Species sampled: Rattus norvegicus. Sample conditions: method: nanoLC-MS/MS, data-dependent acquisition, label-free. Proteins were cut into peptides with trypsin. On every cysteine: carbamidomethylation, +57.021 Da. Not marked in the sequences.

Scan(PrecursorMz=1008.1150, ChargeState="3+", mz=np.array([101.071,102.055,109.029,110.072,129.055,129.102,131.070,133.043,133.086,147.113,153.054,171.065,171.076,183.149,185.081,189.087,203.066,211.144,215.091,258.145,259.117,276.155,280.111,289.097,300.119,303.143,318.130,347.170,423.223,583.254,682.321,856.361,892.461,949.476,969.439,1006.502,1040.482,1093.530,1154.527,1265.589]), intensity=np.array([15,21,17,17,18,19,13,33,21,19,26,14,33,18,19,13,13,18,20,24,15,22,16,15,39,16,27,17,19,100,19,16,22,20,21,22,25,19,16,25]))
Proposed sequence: STELCAGHLAGGIDSCQGDSGGPLVCFEK - very strong, 99%
Molecular formula: C124H196N36O46S3
Calculated mass: 3021.3267 Da
Cleavages seen: 16 of 28
Source protein: Plasminogen (Plg, Q01177)
Order taken from the database: S1-T2, L4-H8, I13-Q17, G18-D19, P23-L24
Fragment annotation:
imm(Q) 101.071
imm(E) 102.055
imm(H) 110.072
y1-H2O 129.102
imm(C(cam)) 133.043
y1 147.113
b2-H2O 171.076
int. PL-CO 183.149
b2 189.087
int. DS 203.066
int. PL 211.144
y2-H2O 258.145
y2 276.155
int. CQ 289.097
b3-H2O 300.119
b3 318.130
y3 423.223
y4 583.254
y5 682.321
b8 856.361
y7 892.461
y8 949.476
b9 969.439
y9 1006.502
b10 1040.482
y10 1093.530
b12 1154.527
y12 1265.589